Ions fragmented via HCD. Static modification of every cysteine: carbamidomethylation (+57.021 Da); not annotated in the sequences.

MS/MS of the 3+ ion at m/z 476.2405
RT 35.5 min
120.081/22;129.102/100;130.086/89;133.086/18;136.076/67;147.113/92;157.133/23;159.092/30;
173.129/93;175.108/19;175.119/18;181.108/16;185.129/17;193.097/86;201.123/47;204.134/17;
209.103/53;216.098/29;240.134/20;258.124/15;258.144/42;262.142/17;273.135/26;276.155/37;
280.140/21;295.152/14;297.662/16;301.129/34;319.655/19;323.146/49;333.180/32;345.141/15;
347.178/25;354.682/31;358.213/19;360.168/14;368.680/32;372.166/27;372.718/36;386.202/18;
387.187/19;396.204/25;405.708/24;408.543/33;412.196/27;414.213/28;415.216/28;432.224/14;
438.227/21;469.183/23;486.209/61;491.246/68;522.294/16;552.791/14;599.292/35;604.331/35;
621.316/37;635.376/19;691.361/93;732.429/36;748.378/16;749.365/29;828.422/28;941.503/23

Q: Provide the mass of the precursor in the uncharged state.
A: Result 1425.700 Da; calc: (m/z − 1.00728) × 3.

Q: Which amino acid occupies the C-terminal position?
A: Lysine, written K.

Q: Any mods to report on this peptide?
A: Yes, this peptide has carbamylation on the N-terminus.

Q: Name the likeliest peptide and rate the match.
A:
* (carb)-AAHYLHSLSQEK (confidence 99%)

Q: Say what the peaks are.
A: y1-18 (129.102), y1-17 (130.086), Y immonium (136.076), y1 (147.113), int. SL-28 (173.129), int. AH-28 (181.108), int. SL (201.123), int. AH (209.103), int. SQ (216.098), y2-18 (258.144), int. HY-28 (273.135), y2 (276.155), a3 (295.152), int. HY (301.129), b3 (323.146), int. SQE (345.141), b6^2+ (368.680), int. AHY (372.166), y3-18 (386.202), y3-17 (387.187), y7-18^2+ (405.708), b7^2+ (412.196), int. HYL (414.213), y11^3+ (438.227), b4 (486.209), y4 (491.246), y9^2+ (552.791), b5 (599.292), y5 (604.331), y10^2+ (621.316), y6 (691.361), y7 (828.422), y8 (941.503)